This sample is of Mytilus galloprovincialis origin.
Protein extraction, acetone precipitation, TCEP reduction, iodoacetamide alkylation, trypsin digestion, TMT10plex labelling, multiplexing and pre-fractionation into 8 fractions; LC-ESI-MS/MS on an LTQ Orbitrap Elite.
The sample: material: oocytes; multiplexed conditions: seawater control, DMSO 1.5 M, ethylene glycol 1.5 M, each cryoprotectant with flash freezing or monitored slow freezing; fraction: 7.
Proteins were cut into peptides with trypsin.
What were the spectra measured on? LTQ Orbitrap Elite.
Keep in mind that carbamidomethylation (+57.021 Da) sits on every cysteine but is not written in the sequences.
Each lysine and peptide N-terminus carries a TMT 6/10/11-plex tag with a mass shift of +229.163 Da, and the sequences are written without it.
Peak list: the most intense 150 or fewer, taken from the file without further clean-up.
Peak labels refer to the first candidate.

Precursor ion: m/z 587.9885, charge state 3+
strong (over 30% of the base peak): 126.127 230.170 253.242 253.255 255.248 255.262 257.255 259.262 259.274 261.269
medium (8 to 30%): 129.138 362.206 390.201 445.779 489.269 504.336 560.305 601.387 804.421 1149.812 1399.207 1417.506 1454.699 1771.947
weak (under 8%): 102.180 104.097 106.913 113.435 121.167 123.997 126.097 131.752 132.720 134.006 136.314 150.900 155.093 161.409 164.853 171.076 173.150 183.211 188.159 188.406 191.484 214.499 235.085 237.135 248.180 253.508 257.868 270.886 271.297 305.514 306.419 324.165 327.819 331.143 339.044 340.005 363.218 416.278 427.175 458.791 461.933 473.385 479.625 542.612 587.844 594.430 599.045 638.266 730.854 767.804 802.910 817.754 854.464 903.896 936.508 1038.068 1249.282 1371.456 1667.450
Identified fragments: 504.336 = y(3), 601.387 = y(4), 390.201 = b(1), 489.269 = b(2), 560.305 = b(3), 362.206 = a(1), 230.170 = whole tag, 126.127 = tag reporter, 129.138 = tag reporter
Candidate peptides:
1. CVACTSPRPGAK - good
Elemental formula: C68[13C]8H130N20[15N]2O21S2
Calculated monoisotopic mass: 1760.9431 Da
Mass error: +0.3 ppm
Bond coverage: 5 of 11
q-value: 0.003
Measured neutral mass: 1760.944 Da